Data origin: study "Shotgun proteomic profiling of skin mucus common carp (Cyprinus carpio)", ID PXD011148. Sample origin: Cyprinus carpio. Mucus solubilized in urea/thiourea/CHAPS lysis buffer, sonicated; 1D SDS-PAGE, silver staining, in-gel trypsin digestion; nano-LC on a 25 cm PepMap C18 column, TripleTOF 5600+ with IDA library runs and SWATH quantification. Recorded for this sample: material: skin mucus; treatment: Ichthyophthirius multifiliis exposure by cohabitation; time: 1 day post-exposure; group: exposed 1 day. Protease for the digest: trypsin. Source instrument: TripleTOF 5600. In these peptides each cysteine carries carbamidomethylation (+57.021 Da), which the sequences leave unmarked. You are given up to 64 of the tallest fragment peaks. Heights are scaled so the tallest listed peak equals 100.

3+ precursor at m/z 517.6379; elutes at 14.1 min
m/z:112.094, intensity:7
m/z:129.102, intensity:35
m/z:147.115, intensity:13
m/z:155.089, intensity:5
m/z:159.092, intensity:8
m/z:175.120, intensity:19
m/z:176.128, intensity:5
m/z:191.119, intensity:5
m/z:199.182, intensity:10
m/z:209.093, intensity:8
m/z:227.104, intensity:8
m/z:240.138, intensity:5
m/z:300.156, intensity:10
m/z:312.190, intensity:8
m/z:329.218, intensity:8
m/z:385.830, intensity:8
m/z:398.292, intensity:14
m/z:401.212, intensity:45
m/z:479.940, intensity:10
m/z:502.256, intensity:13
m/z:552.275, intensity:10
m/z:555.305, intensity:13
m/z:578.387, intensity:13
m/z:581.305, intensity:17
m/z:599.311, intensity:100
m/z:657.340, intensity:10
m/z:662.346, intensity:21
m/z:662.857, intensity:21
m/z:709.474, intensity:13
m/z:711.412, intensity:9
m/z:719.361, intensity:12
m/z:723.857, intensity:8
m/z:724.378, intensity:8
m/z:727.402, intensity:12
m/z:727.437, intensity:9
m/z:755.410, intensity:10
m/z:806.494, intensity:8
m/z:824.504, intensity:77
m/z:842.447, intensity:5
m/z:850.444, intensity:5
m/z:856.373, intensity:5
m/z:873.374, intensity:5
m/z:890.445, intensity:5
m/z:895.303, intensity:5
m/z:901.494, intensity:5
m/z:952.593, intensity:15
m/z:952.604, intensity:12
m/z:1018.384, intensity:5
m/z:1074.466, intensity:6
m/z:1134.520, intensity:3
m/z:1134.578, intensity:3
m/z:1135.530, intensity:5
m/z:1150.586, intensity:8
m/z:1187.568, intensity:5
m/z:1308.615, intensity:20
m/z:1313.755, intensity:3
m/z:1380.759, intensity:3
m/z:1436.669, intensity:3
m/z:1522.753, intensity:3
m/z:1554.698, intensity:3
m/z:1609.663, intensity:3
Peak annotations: 175.120 y(1), 401.212 y(3), 502.256 y(4), 599.311 y(5), 300.156 y(5)^2, 727.402 y(6), 842.447 y(7), 479.940 y(12)^3, 398.292 b(3), 709.474 b(6), 824.504 b(7), 952.593 b(8), 581.305 y(5)-H2O, 578.387 b(5)-H2O, 806.494 b(7)-H2O, 209.093 internal PE-H2O, 227.104 internal PE, 312.190 internal PTL
Plausible peptides:
1. IRKPTLDKPTPER: 99%
Monoisotopic mass: 1549.8940 Da; Share of listed intensity explained: 53%; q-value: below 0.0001